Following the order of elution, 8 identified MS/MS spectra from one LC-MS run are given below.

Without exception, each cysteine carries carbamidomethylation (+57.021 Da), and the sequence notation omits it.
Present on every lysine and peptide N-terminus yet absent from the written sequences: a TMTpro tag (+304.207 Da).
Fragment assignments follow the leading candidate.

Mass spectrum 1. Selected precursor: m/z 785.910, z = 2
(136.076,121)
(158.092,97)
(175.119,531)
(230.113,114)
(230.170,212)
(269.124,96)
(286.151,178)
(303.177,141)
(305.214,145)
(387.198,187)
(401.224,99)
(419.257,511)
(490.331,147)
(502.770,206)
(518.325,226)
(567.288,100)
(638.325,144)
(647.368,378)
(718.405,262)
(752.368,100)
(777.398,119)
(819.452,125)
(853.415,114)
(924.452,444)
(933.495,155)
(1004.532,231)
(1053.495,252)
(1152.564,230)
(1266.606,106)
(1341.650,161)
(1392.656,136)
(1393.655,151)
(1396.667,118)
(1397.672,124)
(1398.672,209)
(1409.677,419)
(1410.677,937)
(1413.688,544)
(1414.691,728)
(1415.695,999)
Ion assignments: {"136.076": "immonium Y", "158.092": "y1-17", "175.119": "y1", "230.113": "int TQ", "286.151": "y2-17", "303.177": "y2", "305.214": "whole tag", "387.198": "y3-17", "419.257": "b1", "490.331": "a2", "518.325": "b2", "567.288": "y4", "638.325": "y5", "647.368": "b3", "718.405": "b4", "752.368": "y6", "777.398": "p-17^2", "819.452": "b5", "853.415": "y7", "924.452": "y8", "933.495": "b6", "1004.532": "b7", "1053.495": "y9", "1152.564": "y10"}
Putative IDs: {"NVEATNAYTQR": "99%"}
Theoretical neutral mass: 1569.8072 Da | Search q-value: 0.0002 | Source protein: Leucine zipper protein 1 (Luzp1, Q9ESV1) | Residues: 944-954

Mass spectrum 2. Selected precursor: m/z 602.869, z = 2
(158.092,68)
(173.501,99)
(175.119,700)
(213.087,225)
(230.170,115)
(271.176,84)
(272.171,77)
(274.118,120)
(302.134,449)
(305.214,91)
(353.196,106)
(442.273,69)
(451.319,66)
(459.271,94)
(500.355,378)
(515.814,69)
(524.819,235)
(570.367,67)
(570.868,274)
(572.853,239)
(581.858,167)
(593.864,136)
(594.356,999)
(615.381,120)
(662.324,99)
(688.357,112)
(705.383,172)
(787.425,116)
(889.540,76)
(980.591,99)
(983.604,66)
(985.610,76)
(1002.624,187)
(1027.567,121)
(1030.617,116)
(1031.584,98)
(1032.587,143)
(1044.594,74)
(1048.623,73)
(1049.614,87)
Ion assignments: {"158.092": "y1-17", "175.119": "y1", "271.176": "y2-17", "305.214": "whole tag", "459.271": "b5^2", "500.355": "y4", "515.814": "b6^2", "593.864": "p-18^2", "594.356": "p-17^2", "615.381": "y5", "688.357": "b3-17", "705.383": "b3", "787.425": "b4-17", "1002.624": "a6", "1030.617": "b6"}
Putative IDs: {"ERDVILR": "98%"}
Theoretical neutral mass: 1203.7260 Da | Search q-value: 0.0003 | Source protein: Cytochrome b-c1 complex subunit 1, mitochondrial (Uqcrc1, Q68FY0) | Residues: 164-170

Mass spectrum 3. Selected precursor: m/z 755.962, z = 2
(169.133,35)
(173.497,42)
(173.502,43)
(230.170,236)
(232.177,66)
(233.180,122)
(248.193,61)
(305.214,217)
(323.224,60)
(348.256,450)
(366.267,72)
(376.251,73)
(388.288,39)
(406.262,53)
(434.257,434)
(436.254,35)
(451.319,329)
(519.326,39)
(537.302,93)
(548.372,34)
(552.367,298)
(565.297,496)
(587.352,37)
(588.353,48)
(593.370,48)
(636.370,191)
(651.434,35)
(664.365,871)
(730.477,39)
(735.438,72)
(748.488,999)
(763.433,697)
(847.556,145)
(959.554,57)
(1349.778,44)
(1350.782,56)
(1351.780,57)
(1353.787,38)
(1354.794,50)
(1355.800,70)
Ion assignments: {"305.214": "whole tag", "406.262": "a1", "434.257": "b1", "451.319": "y1", "537.302": "a2", "552.367": "y2", "565.297": "b2", "636.370": "a3", "651.434": "y3", "664.365": "b3", "730.477": "y4-18", "735.438": "a4", "748.488": "y4", "763.433": "b4", "847.556": "y5", "959.554": "b6"}
Putative IDs: {"EMVVPVTK": "99%"}
Theoretical neutral mass: 1509.9086 Da | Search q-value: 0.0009 | Source protein: Echinoderm microtubule-associated protein-like 1 (Eml1, Q4V8C3) | Residues: 120-127

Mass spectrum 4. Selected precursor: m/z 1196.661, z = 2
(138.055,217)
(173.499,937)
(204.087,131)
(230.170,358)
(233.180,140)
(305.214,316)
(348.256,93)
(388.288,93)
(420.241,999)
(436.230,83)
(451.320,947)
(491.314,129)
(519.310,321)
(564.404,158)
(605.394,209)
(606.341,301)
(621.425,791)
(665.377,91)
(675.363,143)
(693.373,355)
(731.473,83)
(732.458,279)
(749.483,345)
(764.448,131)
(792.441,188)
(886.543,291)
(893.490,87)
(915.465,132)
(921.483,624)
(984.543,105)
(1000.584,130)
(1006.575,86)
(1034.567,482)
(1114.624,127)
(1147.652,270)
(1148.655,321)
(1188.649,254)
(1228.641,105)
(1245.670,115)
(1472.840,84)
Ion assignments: {"305.214": "whole tag", "420.241": "b1", "436.230": "int HQGI", "451.320": "y1", "491.314": "a2", "519.310": "b2", "564.404": "y2", "606.341": "b3", "621.425": "y3", "665.377": "a4", "675.363": "b4-18", "693.373": "b4", "731.473": "y4-18", "732.458": "y4-17", "749.483": "y4", "764.448": "a5", "792.441": "b5", "886.543": "y5", "893.490": "a6", "921.483": "b6", "1000.584": "y6", "1006.575": "a7", "1034.567": "b7", "1114.624": "y7", "1147.652": "b8", "1148.655": "b8 iso1", "1228.641": "y8-17", "1245.670": "y8"}
Putative IDs: {"DVSSVELLMNNHQGIK": "99%"}
Theoretical neutral mass: 2391.3077 Da | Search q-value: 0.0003

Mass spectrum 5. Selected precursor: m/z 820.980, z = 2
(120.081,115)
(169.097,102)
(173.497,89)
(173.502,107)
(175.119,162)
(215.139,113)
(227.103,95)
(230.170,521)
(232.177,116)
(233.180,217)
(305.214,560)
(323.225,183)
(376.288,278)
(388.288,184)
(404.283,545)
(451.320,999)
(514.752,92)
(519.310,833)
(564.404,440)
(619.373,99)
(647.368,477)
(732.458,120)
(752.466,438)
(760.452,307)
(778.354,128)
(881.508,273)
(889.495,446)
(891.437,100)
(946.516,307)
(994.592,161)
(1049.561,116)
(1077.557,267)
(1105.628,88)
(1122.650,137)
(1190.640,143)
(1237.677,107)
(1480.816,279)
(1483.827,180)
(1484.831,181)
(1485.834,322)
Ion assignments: {"305.214": "whole tag", "376.288": "a1", "404.283": "b1", "451.320": "y1", "519.310": "b2", "564.404": "y2", "619.373": "a3", "647.368": "b3", "732.458": "a4", "752.466": "y4", "760.452": "b4", "881.508": "y5", "889.495": "b5", "946.516": "b6", "994.592": "y6", "1049.561": "a7", "1077.557": "b7", "1105.628": "y7-17", "1122.650": "y7", "1190.640": "b8", "1237.677": "y8"}
Putative IDs: {"VDQLEGMLK": "99%"}
Theoretical neutral mass: 1639.9464 Da | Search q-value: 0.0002

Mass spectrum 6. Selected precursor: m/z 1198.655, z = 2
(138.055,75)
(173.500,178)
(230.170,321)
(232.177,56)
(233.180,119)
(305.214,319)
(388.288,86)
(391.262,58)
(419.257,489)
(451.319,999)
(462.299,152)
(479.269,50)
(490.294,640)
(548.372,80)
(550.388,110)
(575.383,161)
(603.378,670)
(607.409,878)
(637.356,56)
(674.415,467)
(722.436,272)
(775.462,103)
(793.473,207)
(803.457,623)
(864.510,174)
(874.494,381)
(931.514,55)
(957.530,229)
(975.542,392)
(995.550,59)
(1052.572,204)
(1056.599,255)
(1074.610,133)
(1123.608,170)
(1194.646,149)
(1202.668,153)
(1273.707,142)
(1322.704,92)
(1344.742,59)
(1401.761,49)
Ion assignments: {"305.214": "whole tag", "391.262": "a1", "419.257": "b1", "451.319": "y1", "462.299": "a2", "490.294": "b2", "550.388": "y2", "575.383": "a3", "603.378": "b3", "607.409": "y3", "674.415": "b4", "722.436": "y4", "775.462": "y5-18", "793.473": "y5", "803.457": "b5", "864.510": "y6", "874.494": "b6", "957.530": "b7-18", "975.542": "b7", "995.550": "y7", "1052.572": "y8", "1056.599": "b8-18", "1074.610": "b8", "1123.608": "y9", "1194.646": "y10", "1202.668": "b9", "1273.707": "b10", "1322.704": "y11", "1344.742": "b11", "1401.761": "b12"}
Putative IDs: {"NALAEATVQAAGMAADGVK": "99%"}
Theoretical neutral mass: 2395.3026 Da | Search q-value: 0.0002

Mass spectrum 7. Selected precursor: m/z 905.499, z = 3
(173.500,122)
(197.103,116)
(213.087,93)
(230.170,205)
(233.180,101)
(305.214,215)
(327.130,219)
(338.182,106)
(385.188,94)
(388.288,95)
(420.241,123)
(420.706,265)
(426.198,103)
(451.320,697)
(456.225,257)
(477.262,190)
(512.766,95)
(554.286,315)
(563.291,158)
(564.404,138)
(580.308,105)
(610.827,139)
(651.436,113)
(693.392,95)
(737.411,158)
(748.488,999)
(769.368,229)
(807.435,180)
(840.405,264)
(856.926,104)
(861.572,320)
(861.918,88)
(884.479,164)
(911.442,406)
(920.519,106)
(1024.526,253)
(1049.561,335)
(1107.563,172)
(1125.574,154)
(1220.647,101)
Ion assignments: {"305.214": "whole tag", "338.182": "int SHI", "451.320": "y1", "477.262": "b2", "564.404": "y2", "651.436": "y3", "748.488": "y4", "769.368": "b4", "840.405": "b5", "861.572": "y5", "861.918": "b13-18^2", "911.442": "b6", "1024.526": "b7", "1107.563": "b8-18", "1125.574": "b8", "1220.647": "b9-18"}
Putative IDs: {"GDYEAALTIYDSHILPSLK": "99%"}
Theoretical neutral mass: 2713.4824 Da | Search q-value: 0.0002 | Source protein: Tetratricopeptide repeat protein 38 (Ttc38, D4ACL2) | Residues: 309-327
Probable second peptide in the scan: GMSLNLEPDNVGVVVFGNDK (3+, m/z 904.82): b3 580.308, b4 693.392, y4 737.411, b5 807.435, y5 884.479, b6 920.519, b7 1049.561

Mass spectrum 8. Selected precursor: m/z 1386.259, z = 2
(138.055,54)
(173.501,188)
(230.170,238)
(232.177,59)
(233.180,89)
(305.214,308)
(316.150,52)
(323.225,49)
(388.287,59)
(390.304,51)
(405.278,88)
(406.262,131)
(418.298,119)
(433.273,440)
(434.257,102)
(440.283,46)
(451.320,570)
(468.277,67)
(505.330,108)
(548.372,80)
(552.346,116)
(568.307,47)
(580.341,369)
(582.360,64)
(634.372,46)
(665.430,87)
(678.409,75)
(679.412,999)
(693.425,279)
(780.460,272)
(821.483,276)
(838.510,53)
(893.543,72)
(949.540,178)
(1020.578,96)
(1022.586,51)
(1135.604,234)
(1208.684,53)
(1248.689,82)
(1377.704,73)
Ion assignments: {"305.214": "whole tag", "316.150": "int DLS", "405.278": "a1", "433.273": "b1", "451.320": "y1", "552.346": "a2", "580.341": "b2", "582.360": "y2", "665.430": "a3", "679.412": "y3", "693.425": "b3", "780.460": "y4", "821.483": "b4", "893.543": "y5", "949.540": "b5", "1020.578": "b6", "1022.586": "y6", "1135.604": "b7", "1208.684": "y8", "1248.689": "b8"}
Putative IDs: {"QFLQQADLSIDSVELTPMK": "99%"}
Theoretical neutral mass: 2770.5072 Da | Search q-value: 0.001 | Source protein: Hyccin PI4KA lipid kinase complex subunit 2 (Hycc2, A0ABK0LQQ4) | Residues: 494-512

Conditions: The specimen is from Rattus norvegicus. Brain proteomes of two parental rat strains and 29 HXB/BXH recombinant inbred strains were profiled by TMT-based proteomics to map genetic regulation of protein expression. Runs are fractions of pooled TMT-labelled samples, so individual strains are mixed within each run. The peptides come from proteins digested with trypsin. Which instrument and fragmentation? Orbitrap Fusion and HCD.